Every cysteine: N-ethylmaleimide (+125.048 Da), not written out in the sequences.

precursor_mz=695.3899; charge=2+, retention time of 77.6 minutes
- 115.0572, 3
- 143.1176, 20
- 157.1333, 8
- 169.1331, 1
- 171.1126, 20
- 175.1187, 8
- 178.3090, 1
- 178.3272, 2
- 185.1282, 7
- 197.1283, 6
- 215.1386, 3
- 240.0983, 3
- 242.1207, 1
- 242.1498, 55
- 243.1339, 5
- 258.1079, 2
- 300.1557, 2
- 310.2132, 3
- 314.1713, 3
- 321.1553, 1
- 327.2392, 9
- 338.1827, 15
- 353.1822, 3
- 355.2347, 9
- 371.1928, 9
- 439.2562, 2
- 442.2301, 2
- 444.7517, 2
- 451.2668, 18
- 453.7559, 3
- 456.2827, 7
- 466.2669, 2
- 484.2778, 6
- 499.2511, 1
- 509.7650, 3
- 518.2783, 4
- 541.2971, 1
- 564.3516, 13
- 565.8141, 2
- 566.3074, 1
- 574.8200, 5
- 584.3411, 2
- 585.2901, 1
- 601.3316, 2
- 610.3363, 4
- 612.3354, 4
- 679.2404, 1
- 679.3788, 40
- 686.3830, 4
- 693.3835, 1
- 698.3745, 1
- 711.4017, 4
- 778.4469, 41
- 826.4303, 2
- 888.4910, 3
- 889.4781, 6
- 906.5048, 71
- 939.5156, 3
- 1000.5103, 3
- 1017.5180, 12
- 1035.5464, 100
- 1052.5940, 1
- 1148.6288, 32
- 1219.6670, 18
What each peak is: 175.1187 y1, 338.1827 y2, 451.2668 y3, 564.3516 y4, 679.3788 y5, 778.4469 y6, 906.5048 y7, 453.7559 y7²⁺, 1035.5464 y8, 518.2783 y8²⁺, 1148.6288 y9, 574.8200 y9²⁺, 1219.6670 y10, 610.3363 y10²⁺, 171.1126 b2, 242.1498 b3, 355.2347 b4, 484.2778 b5, 612.3354 b6, 711.4017 b7, 826.4303 b8, 939.5156 b9, 1052.5940 b10, 321.1553 y2-NH3, 888.4910 y7-H2O, 889.4781 y7-NH3, 444.7517 y7-H2O²⁺, 509.7650 y8-NH3²⁺, 565.8141 y9-H2O²⁺, 566.3074 y9-NH3²⁺, 601.3316 y10-H2O²⁺, 466.2669 b5-H2O, 143.1176 a2, 327.2392 a4, 456.2827 a5, 584.3411 a6, 686.3830 precursor-H2O²⁺, 157.1333 internal-LA-CO, 185.1282 internal-LA, 215.1386 internal-LE-CO, 240.0983 internal-EQ-H2O, 243.1339 internal-LE, 258.1079 internal-EQ, 314.1713 internal-ALE, 353.1822 internal-LEQ-H2O, 371.1928 internal-LEQ, 442.2301 internal-ALEQ
Peptide call: GLALEQVDILYR
Probability: 99%
Calculated monoisotopic mass: 1388.7664 Da; Intensity explained: 93%; Bonds covered: 10 of 11; Measured neutral mass: 1388.765 Da

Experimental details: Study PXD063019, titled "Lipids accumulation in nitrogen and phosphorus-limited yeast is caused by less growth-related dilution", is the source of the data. Species in the dataset: Yarrowia lipolytica and Rhodotorula toruloides. Conditions of this sample: strain: IFO0880; material: cells; method: label-free data-dependent acquisition, Orbitrap Fusion Lumos. The peptides come from proteins digested with trypsin. Acquired with HCD fragmentation.